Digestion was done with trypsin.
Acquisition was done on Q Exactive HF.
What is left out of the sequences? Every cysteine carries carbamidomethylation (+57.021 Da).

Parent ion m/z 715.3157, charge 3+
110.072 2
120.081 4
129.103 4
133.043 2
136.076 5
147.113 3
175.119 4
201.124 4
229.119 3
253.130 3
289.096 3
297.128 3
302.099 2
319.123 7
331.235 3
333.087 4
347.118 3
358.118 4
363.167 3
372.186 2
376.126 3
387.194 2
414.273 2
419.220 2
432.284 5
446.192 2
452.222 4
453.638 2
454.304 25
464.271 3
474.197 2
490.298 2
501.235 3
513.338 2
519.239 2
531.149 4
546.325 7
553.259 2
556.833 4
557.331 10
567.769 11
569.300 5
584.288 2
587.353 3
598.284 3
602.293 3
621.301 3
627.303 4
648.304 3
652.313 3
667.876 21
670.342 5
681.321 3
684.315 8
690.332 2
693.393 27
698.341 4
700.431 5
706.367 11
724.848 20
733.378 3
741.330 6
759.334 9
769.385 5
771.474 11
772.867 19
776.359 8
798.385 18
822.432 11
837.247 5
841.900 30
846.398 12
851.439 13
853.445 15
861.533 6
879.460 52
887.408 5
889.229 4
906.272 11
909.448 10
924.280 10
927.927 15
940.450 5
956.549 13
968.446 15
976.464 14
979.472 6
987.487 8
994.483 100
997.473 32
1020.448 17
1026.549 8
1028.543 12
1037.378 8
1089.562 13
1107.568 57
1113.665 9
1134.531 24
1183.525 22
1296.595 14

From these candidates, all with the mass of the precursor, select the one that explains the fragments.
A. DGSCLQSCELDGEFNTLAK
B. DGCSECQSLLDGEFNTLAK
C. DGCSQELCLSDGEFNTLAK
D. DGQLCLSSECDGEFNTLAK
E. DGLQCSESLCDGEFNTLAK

Option B. Matched fragment ions of the b and y series: 10 for A, 14 for B, 9 for C, 8 for D and 8 for E.

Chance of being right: 99%
Fragment ions: 120.081 (immonium F) | 129.103 (y1-H2O) | 133.043 (immonium C(cam)) | 147.113 (y1) | 201.124 (y2-NH3) | 302.099 (internal-DGE) | 331.235 (y3) | 333.087 (b3) | 358.118 (internal-CQS-H2O) | 363.167 (internal-FNT) | 376.126 (internal-CQS) | 414.273 (y4-H2O) | 432.284 (y4) | 531.149 (b5-H2O) | 546.325 (y5) | 693.393 (y6) | 798.385 (y14(2+)) | 822.432 (y7) | 837.247 (b7) | 879.460 (y8) | 906.272 (b8-H2O) | 924.280 (b8) | 976.464 (y9-H2O) | 994.483 (y9) | 1037.378 (b9) | 1089.562 (y10-H2O) | 1107.568 (y10)